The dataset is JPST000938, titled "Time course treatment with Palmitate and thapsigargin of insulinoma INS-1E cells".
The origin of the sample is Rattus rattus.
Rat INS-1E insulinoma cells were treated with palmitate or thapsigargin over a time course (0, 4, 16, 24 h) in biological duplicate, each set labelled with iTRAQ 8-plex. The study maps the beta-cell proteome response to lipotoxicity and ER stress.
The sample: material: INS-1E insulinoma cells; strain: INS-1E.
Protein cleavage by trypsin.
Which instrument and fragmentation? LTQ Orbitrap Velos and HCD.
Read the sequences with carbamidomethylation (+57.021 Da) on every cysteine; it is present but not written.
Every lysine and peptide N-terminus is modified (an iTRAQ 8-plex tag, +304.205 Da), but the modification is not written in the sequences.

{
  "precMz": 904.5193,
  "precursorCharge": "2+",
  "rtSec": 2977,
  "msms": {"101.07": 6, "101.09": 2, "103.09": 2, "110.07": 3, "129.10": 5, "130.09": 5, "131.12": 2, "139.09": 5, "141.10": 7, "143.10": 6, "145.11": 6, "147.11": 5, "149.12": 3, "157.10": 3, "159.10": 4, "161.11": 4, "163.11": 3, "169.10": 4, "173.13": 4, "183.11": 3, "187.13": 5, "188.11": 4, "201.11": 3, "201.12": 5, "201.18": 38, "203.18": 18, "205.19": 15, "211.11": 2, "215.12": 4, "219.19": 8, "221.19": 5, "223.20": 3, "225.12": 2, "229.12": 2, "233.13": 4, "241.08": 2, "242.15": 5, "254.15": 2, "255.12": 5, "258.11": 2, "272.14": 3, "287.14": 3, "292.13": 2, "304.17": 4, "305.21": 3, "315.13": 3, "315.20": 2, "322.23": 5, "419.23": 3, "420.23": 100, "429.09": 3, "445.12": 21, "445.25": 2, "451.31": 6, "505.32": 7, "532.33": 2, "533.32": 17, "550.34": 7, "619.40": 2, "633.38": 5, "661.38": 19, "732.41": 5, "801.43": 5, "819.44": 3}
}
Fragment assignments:
imm(Q)	101.07
cleaved tag	305.21
b1	420.23
y1	451.31
a2	505.32
b2	533.32
y3	619.40
a3	633.38
b3	661.38
b4	732.41
b5-H2O	801.43
b5	819.44
Leading candidate: DLQASLQEPAK (confidence 99%)
Cleavages seen: 7 of 10 | From protein: Islet cell autoantigen 1 (Ica1, Q63054) | Observed mass: 1807.024 Da | Order not fixed by the main ion series: L6-E8, P9-A10